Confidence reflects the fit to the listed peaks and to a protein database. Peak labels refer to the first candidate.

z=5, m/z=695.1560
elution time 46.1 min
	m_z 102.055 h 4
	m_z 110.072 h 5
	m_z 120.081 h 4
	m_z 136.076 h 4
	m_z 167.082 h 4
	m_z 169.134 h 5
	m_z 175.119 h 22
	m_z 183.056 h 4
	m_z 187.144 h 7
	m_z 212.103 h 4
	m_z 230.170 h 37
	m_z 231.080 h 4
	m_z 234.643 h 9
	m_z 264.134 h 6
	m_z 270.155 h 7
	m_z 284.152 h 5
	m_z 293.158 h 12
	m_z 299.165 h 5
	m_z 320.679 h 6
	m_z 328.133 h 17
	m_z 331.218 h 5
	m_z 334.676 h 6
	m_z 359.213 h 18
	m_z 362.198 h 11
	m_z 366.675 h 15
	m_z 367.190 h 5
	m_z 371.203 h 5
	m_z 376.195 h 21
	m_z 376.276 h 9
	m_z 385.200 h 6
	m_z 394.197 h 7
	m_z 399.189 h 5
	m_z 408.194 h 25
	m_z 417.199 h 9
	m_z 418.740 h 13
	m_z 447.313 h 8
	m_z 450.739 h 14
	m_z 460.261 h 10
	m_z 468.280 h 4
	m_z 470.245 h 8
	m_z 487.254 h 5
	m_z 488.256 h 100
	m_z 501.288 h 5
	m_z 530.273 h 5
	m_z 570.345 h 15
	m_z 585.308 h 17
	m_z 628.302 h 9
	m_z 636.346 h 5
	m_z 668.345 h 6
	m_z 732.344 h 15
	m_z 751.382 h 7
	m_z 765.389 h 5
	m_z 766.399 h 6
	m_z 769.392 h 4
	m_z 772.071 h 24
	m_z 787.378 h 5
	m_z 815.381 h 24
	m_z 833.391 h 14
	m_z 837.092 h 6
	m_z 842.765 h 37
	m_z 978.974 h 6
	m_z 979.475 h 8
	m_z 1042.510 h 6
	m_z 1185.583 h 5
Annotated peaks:
y_1 175.119
y_2 331.218
y_3 468.280
y_3^2 234.643
y_4^2 299.165
y_8^2 530.273
y_10^2 636.346
y_12^2 765.389
y_16^2 978.974
y_17^3 772.071
y_19^3 842.765
b_1 359.213
b_2 488.256
b_3 585.308
b_4 732.344
b_5 833.391
y_8-NH3 1042.510
b_2-H2O 470.245
b_4-CH4SO 668.345
b_5-CH4SO 769.392
b_5-H2O 815.381
a_2 460.261
internal-PN 212.103
internal-PDK[+229.1629] 570.345
E immonium 102.055
H immonium 110.072
F immonium 120.081
whole tag 230.170
y_16^2 M+1 979.475
Candidate sequences: {"[+229.1629]-EEPM[+15.9949]TIPDK[+229.1629]PNSEEEIVSFVEEHRR": "99%"}
Molecular formula: C144[13C]8H241N37[15N]2O51S
Share of listed intensity explained: 60%
Bond coverage: 15 of 24
From protein: Calsequestrin-1 (Casq1, O09165)
Protein positions: 237-261
Species: Mus musculus
Precursor neutral mass: 3470.744 Da
Specificity: one end was not made by the enzyme

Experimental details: Species of origin: Mus musculus. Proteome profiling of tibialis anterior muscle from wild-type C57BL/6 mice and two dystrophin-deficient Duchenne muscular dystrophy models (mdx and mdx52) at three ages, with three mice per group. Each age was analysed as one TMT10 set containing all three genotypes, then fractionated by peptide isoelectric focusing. Recorded for this sample: strain: C57BL/6 background; material: tibialis anterior muscle; health: mixed: healthy and Duchenne muscular dystrophy models; multiplexed genotypes: wild type, mdx, mdx52 (3 mice each); fraction: IEF fraction 42. Proteolysis: trypsin. Acquisition details: instrument Q Exactive, fragmentation HCD.